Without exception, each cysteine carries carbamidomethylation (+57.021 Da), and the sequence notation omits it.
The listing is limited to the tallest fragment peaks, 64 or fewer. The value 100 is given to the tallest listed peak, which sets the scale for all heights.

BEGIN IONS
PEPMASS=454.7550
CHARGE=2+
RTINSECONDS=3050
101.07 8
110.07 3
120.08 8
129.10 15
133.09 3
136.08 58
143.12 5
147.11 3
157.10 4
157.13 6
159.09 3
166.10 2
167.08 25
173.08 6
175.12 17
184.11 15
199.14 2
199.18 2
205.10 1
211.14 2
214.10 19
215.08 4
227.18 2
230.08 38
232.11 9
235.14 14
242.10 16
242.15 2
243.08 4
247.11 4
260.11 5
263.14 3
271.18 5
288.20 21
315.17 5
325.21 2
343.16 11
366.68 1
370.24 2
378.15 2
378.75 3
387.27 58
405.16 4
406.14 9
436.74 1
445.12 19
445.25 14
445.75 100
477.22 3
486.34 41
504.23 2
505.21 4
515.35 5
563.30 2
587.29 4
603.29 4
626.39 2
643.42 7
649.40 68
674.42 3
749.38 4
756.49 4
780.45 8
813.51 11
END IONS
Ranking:
- QMYVVLR 99%
Formula: C41H69N11O10S; Theoretical neutral mass: 907.4950 Da; Explained intensity: 63%; Bonds covered: 6 of 6; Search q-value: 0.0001; Protein: Rho GTPase-activating protein 21 (Arhgap21, A0A8I6GDA1); Residues the ladder does not order: none
Annotation: 101.07 a1 | 136.08 immonium Y | 175.12 y1 | 199.14 int. VV | 232.11 a2 | 235.14 int. YV-CO | 242.10 b2-H2O | 243.08 b2-NH3 | 260.11 b2 | 263.14 int. YV | 271.18 y2-NH3 | 288.20 y2 | 325.21 y5 2+ | 370.24 y3-NH3 | 387.27 y3 | 405.16 b3-H2O | 406.14 b3-NH3 | 445.75 p-H2O 2+ | 486.34 y4 | 504.23 b4-H2O | 505.21 b4-NH3 | 603.29 b5-H2O | 649.40 y5 | 780.45 y6

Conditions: The origin of the sample is Rattus norvegicus. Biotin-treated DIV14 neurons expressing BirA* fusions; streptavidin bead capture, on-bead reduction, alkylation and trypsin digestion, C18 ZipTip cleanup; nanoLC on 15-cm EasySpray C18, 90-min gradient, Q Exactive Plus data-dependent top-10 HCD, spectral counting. Sample details: strain: Sprague-Dawley; material: primary hippocampal neurons; extract: streptavidin pull-down of biotinylated proteins. The proteins had been digested by trypsin. The technique used to fragment the peptides was HCD.